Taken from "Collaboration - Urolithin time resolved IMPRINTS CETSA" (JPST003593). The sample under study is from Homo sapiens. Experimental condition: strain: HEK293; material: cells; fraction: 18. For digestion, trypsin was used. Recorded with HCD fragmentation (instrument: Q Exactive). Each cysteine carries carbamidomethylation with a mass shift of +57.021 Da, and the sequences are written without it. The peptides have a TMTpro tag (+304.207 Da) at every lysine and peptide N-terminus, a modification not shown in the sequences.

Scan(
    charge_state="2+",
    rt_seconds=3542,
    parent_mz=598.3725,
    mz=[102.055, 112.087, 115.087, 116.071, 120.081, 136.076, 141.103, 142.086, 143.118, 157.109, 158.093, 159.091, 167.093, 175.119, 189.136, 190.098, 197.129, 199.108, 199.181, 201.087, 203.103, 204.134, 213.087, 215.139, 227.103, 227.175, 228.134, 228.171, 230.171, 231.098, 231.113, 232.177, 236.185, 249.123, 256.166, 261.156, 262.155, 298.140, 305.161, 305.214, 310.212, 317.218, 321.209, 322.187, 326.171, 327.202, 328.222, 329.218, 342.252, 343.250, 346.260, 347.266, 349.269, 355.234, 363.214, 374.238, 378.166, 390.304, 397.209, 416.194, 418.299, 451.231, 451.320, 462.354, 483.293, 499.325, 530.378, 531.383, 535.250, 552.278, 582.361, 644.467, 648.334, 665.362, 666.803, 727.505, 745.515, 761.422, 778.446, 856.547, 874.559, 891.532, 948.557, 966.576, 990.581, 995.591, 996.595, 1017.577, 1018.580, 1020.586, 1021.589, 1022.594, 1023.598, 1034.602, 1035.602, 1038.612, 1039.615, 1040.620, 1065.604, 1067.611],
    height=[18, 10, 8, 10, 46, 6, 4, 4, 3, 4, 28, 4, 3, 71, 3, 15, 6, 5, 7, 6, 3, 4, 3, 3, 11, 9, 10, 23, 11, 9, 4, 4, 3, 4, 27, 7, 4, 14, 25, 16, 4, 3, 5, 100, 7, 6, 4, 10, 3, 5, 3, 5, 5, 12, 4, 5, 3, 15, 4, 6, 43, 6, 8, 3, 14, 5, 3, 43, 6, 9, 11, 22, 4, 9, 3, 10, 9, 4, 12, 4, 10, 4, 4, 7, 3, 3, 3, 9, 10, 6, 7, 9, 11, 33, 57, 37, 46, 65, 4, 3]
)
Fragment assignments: 102.055 -> E immonium; 112.087 -> R-NH3 immonium; 120.081 -> F immonium; 157.109 -> y1-H2O+; 158.093 -> y1-NH3+; 175.119 -> y1+; 305.161 -> y2-NH3+; 305.214 -> intact tag; 310.212 -> internal LLT-H2O; 322.187 -> y2+; 328.222 -> internal LLT; 378.166 -> internal TEF; 390.304 -> a1+; 418.299 -> b1+; 451.231 -> y3+; 531.383 -> b2+; 535.250 -> y4-NH3+; 552.278 -> y4+; 644.467 -> b3+; 648.334 -> y5-NH3+; 665.362 -> y5+; 727.505 -> b4-H2O+; 745.515 -> b4+; 761.422 -> y6-NH3+; 778.446 -> y6+; 856.547 -> b5-H2O+; 874.559 -> b5+
Interpretation: LLLTEFR (very strong)
Modifications: only the fixed ones
Formula: C50[13C]7H95N11[15N]2O14
Calculated monoisotopic mass: 1194.7297 Da
Precursor error: +0.6 ppm
Bonds covered: 6 of 6
Neutral mass: 1194.730 Da
Order not fixed by the main ion series: none